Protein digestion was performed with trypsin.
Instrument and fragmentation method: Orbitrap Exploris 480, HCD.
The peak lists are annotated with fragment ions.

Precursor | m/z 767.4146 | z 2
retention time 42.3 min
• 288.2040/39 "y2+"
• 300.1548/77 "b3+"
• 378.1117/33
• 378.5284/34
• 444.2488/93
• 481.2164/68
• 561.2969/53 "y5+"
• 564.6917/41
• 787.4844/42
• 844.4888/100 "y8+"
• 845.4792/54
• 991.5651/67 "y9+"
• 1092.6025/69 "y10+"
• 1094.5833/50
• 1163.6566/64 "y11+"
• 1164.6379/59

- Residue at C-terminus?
  It is arginine (R).

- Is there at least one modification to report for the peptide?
  No reportable modification.

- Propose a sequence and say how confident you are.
  DALAATFGILASDLR
Est. probability: 99%
Not ruled out: -

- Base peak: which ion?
  mz=844.4888; ion=y8+; description=the last 8 residues (GILASDLR), charge 1+